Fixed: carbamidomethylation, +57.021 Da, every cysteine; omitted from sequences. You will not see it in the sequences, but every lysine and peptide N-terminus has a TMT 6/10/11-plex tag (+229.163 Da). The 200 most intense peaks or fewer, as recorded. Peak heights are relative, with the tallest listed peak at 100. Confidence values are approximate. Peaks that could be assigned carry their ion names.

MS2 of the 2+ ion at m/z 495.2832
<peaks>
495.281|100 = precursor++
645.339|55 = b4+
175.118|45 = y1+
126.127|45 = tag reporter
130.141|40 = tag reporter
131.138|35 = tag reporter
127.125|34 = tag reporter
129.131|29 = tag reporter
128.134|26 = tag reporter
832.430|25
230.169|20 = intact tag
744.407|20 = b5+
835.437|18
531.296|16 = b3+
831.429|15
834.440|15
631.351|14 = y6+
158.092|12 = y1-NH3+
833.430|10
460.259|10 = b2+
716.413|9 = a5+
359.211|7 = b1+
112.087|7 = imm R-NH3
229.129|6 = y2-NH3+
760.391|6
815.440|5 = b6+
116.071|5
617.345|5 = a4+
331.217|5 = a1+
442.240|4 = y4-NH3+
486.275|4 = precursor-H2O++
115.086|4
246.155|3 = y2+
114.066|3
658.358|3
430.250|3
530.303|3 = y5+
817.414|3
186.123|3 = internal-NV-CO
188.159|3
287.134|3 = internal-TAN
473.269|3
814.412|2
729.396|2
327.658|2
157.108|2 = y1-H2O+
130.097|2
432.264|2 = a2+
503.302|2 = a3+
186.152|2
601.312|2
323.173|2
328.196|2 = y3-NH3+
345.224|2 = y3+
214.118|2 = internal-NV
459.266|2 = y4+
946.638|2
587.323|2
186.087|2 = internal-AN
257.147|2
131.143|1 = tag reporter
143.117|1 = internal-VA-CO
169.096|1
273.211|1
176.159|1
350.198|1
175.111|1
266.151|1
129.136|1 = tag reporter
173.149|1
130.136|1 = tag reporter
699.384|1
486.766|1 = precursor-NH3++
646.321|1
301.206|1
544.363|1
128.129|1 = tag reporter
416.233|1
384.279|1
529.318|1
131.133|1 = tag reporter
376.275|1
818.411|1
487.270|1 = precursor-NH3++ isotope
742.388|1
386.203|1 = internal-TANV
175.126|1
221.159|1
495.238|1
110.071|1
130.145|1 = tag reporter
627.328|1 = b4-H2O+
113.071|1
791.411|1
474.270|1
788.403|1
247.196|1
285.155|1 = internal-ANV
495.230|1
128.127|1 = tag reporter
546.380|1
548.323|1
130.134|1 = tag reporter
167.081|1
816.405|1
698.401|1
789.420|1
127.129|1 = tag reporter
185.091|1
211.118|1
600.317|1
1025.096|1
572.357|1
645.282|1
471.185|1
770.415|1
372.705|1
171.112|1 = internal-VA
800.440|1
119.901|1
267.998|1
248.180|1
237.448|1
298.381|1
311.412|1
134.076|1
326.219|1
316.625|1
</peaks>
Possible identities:
  ETANVAR - 99%
Modifications: only the fixed ones; Chemical formula: C38[13C]4H73N12[15N]O14; Calculated monoisotopic mass: 988.5504 Da; Share of listed intensity explained: 78%; Bond coverage: 6 of 6; Protein's organism: Chlamydomonas reinhardtii; Observed mass: 988.552 Da; Residues the ladder does not order: none

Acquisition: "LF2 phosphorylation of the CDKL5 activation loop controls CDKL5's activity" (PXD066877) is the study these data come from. Biological source: Chlamydomonas reinhardtii. Experimental condition: method: TMT 6-plex, Q Exactive Plus. Proteolysis was carried out with trypsin. Spectra were acquired by HCD fragmentation.